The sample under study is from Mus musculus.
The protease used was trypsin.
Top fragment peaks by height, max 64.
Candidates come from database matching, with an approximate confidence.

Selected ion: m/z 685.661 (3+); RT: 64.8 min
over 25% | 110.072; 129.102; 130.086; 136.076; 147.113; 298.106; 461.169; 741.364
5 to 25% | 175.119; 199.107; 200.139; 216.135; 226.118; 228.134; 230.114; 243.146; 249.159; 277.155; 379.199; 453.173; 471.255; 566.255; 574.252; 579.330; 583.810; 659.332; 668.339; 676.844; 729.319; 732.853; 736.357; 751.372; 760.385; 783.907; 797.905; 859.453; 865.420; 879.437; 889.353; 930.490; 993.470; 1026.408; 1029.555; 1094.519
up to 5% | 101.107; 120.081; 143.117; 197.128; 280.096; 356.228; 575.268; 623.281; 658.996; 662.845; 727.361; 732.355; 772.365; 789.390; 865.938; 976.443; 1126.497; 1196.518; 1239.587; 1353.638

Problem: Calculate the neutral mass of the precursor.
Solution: The calculation (m/z − 1.00728) × 3 returns 2053.961 Da.

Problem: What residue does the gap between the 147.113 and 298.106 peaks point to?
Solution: The separation is 150.993, consistent with cysteine (C) with trioxidation at residue mass 150.994.

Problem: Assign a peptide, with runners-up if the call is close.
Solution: KNLDSTTVAVHGEEIYC[+47.9847]K, fairly high, 85%

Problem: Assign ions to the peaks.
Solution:
y_1	147.11
y_2	298.11
y_3	461.17
y_4	574.25
y_7	889.35
y_8	1026.41
y_10	1196.52
b_2	243.15
b_3	356.23
b_4	471.26
b_6	659.33
b_7	760.39
b_8	859.45
b_9	930.49
b_10	1029.56
b_11^2+	583.81
b_13^2+	676.84
b_14^2+	741.36
b_15^2+	797.91
b_16^2+	879.44
y_1-H2O	129.10
y_1-NH3	130.09
y_2-H2O	280.10
b_2-NH3	226.12
b_14-H2O^2+	732.36
b_14-NH3^2+	732.85
b_15-NH3^2+	789.39
a_1	101.11
internal NL-CO	200.14
internal NL	228.13
internal IY-CO	249.16
internal IY	277.16
internal HGEE	453.17
imm(H)	110.07
imm(Y)	136.08

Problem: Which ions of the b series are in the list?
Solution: b2, b3, b4, b6, b7, b8, b9, b10, b11, b13, b14, b15 and b16.